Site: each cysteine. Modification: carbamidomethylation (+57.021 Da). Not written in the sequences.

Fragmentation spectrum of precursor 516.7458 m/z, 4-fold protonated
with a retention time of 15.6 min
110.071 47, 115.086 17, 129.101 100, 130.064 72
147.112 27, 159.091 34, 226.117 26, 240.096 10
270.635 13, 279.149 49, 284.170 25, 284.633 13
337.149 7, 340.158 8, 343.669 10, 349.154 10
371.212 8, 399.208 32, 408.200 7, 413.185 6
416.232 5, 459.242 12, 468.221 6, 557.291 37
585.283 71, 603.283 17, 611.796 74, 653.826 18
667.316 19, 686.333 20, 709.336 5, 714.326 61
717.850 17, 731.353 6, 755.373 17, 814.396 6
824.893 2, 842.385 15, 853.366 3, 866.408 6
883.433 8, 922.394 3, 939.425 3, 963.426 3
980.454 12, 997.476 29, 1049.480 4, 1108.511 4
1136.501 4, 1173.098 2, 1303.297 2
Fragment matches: 110.071 = imm. H; 129.101 = y1-H2O; 147.112 = y1; 159.091 = imm. W; 226.117 = internal-QP; 284.170 = y2; 284.633 = b5-NH3++; 340.158 = internal-PQN; 349.154 = b6-NH3++; 371.212 = a4; 399.208 = b4; 408.200 = y10+++; 413.185 = b7-NH3++; 468.221 = internal-QPQN; 557.291 = a5; 585.283 = b5; 603.283 = y10-NH3++; 611.796 = y10++; 667.316 = y11-NH3++; 686.333 = a6; 714.326 = b6; 755.373 = y6; 814.396 = a7; 842.385 = b7; 866.408 = y7-NH3; 883.433 = y7; 980.454 = y8-NH3; 997.476 = y8; 1049.480 = b9-H2O; 1108.511 = y9-NH3
Candidate: ARGNWEQPQNQNQTQHK [confident]
Elemental formula: C85H130N32O29; Intensity explained: 74%; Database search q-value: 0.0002; From protein: Ubiquitin-associated protein 2-like (UBAP2L, Q14157); Location: 10-26; Neutral mass: 2062.954 Da; Order not fixed by the main ion series: A1-N4, P8-Q9, N12-Q15

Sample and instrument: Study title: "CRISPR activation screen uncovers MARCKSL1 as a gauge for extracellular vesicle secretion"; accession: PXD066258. The sample comes from Homo sapiens. TurboID streptavidin pull-down gel bands; reduction, alkylation, in-gel trypsin digestion. Enzyme: trypsin. The fragmentation method was HCD.